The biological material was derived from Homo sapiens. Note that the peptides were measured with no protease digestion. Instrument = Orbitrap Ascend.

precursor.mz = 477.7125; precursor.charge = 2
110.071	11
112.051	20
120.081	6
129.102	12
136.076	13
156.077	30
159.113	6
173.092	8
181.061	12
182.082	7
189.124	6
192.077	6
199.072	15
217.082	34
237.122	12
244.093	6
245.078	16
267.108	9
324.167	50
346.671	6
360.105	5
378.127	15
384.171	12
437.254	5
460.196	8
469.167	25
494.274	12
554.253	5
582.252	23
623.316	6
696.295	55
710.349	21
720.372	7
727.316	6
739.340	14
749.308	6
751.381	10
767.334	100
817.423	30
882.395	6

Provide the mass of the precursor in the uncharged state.
That works out to 953.410 Da: (m/z − 1.00728) × 2.

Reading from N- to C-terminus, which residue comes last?
Histidine, H.

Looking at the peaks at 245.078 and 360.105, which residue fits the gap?
The observed gap, 115.027, agrees with the residue mass of aspartate (D), 115.027.

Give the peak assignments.
y1 +H: 156.077
y3 +PA: 324.167
y4 +L: 437.254
y5 +G: 494.274
y7 +DT: 710.349
b2 +DE: 245.078
b3 +D: 360.105
y7-H2O^2+: 346.671
a2: 217.082
imm. H: 110.071

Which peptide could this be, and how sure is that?
DEDTGLPAH
Est. probability: 0.99

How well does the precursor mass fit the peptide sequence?
Expected m/z 477.7118; deviation +1.5 ppm.

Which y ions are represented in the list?
y1, y3, y4, y5 and y7.